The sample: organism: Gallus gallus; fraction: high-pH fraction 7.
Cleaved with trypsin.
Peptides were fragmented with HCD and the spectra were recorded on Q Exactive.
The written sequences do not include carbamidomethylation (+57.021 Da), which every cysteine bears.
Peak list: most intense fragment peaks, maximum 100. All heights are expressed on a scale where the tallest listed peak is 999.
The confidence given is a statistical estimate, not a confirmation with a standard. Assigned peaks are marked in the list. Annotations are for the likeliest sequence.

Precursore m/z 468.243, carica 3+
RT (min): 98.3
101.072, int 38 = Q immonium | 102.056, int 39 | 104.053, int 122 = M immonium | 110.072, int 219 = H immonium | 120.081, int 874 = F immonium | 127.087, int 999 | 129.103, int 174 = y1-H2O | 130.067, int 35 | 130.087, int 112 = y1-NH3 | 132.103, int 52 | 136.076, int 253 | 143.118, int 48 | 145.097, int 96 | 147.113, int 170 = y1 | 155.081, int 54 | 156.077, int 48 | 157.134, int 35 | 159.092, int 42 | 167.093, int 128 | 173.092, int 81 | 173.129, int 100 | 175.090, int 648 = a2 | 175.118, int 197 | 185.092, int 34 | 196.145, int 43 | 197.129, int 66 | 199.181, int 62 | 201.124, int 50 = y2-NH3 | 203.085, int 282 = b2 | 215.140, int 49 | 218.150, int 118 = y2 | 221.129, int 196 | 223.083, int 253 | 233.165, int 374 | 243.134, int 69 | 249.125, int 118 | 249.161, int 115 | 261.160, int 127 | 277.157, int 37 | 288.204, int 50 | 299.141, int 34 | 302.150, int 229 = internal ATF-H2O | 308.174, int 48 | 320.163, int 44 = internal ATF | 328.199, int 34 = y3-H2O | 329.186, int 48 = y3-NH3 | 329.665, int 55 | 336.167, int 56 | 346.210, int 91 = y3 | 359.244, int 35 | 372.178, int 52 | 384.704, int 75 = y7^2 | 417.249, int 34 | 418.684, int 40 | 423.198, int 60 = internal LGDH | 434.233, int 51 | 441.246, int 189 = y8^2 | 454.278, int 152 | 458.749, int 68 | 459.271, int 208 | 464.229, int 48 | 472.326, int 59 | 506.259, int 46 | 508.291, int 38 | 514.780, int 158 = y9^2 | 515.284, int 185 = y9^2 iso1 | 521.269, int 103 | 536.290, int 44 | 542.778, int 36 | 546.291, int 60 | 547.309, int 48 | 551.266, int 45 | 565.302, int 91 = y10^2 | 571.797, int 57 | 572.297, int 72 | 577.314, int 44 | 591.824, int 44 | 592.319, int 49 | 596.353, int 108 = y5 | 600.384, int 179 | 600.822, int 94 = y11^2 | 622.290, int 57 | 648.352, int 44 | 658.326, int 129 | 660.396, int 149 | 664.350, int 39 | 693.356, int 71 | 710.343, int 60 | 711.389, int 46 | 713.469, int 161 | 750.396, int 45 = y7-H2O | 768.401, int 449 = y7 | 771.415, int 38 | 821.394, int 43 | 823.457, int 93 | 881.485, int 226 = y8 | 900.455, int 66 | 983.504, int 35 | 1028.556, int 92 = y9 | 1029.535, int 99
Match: AMATFLGDHIQAK
Chance of being right: 99%
Chemical formula: C62H99N17O18S
Monoisotopic mass: 1401.7075 Da
Cleavages seen: 9 of 12
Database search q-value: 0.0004